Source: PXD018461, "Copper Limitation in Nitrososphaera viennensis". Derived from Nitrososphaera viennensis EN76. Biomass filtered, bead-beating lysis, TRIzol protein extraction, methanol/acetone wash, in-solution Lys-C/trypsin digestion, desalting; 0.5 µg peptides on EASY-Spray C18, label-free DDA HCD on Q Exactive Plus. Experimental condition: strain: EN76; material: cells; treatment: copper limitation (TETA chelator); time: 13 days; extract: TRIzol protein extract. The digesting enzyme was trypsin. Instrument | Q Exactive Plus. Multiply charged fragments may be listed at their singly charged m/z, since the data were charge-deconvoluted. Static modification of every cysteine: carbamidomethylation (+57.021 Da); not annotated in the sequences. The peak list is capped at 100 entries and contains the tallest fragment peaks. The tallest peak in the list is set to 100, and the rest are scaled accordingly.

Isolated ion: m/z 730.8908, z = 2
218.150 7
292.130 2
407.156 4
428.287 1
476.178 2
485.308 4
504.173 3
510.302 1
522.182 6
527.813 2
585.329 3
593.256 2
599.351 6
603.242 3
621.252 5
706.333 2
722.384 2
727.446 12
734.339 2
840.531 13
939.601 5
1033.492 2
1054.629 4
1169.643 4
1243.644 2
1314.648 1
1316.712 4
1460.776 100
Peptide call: SGFDDVIKNGPIAK
Estimated probability: 99%
Formula: C65H105N17O21
Calculated monoisotopic mass: 1459.7671 Da
Explained intensity: 97%
Organism: Nitrososphaera viennensis
Stretches of unproven order: S1-G2, P11-I12, A13-K14
Marked peaks: 218.150 = y2+, 292.130 = b3+, 407.156 = b4+, 428.287 = y4+, 485.308 = y5+, 504.173 = b5-H2O+, 522.182 = b5+, 527.813 = y10++, 585.329 = y11++, 593.256 = a6+, 599.351 = y6+, 603.242 = b6-H2O+, 621.252 = b6+, 722.384 = parent-NH3++, 727.446 = y7+, 734.339 = b7+, 840.531 = y8+, 939.601 = y9+, 1033.492 = b10+, 1054.629 = y10+, 1169.643 = y11+, 1243.644 = b12+, 1316.712 = y12+, 1460.776 = parent+